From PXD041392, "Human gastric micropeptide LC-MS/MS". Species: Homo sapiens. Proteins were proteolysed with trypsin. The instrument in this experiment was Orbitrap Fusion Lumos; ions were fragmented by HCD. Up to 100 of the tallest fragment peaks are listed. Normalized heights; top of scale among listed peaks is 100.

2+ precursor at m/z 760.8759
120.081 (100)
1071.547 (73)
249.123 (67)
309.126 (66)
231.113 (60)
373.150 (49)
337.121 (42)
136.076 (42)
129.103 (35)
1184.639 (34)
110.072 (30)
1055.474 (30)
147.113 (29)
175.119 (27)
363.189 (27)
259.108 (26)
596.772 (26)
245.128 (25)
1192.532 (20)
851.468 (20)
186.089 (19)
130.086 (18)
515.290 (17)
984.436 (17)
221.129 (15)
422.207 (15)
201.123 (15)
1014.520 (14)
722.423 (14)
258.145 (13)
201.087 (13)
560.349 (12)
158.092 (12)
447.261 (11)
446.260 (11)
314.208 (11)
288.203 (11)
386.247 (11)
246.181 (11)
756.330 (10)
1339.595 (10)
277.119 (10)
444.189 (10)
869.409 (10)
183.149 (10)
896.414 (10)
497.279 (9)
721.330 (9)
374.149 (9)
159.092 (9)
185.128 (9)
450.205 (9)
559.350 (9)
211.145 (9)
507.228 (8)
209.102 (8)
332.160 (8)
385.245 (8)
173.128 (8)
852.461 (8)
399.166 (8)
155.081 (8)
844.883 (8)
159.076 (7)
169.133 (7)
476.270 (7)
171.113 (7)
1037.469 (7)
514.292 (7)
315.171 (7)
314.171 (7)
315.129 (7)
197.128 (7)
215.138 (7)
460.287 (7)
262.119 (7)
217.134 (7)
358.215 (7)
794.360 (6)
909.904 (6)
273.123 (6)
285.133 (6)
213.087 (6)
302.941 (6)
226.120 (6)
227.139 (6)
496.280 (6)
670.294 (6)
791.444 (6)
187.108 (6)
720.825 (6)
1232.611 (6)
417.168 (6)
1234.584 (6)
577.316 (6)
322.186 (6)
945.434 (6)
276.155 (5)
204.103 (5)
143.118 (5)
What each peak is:
175.119  y1 +R
288.203  y2 +I
460.287  y4 +TA
559.350  y5 +V
722.423  y6 +Y
851.468  y7 +E
1014.520  y8 +Y
1071.547  y9 +G
1184.639  y10 +L
337.121  b2 +(+26)-M(ox)Y
450.205  b3 +L
507.228  b4 +G
670.294  b5 +Y
158.092  y1-NH3
273.123  b2-CH4SO
309.126  a2
422.207  a3
385.245  internal VTAI
136.076  Imm-Y
Top candidate: (+26)-M(ox)YLGYEYVTAIR [fair]
Observed mass: 1519.737 Da